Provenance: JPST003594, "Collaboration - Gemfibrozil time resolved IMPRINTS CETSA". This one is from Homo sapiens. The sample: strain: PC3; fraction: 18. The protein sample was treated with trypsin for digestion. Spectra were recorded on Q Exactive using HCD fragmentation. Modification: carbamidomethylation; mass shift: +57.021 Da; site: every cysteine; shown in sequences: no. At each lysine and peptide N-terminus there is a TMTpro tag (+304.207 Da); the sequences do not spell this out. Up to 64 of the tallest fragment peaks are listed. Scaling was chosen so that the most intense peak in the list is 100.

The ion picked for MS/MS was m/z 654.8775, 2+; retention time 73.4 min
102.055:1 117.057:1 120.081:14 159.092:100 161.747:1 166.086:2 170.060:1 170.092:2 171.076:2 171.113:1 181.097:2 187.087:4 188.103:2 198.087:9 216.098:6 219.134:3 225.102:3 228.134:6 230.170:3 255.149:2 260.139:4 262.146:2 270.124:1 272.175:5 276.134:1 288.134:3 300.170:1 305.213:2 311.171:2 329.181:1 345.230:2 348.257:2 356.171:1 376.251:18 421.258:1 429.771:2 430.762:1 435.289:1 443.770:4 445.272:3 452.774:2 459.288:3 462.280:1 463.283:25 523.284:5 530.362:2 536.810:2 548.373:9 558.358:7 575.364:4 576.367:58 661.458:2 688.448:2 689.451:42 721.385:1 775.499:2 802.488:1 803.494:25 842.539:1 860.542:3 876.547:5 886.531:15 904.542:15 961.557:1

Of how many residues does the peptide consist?
Length: 9 residues.

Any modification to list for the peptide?
Modifications to report: none.

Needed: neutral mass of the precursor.
1307.740 Da [(m/z − 1.00728) × 2].

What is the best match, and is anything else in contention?
- ASILNTWIS	0.99

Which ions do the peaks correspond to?
159.092 [imm. W], 576.367 [b3], 689.451 [b4], 463.283 [b2], 803.494 [b5], 376.251 [b1], 886.531 [b6-H2O], 904.542 [b6], 198.087 [internal NT-H2O], 548.373 [a3], 558.358 [b3-H2O], 216.098 [internal NT], 228.134 [internal LN], 876.547 [a6], 272.175 [internal WI-CO], 260.139 [internal TW-CO], 445.272 [b2-H2O], 219.134 [y2], 288.134 [internal TW], 661.458 [a4], 775.499 [a5], 188.103 [internal NT-CO], 305.213 [cleaved tag], 311.171 [internal LNT-H2O], 348.257 [a1], 435.289 [a2], 329.181 [internal LNT], 300.170 [internal WI], 270.124 [internal TW-H2O]

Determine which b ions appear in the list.
b1, b2, b3, b4, b5 and b6.

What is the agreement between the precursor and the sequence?
The calculated m/z equals 654.8778; accordingly, the error equals -0.4 ppm.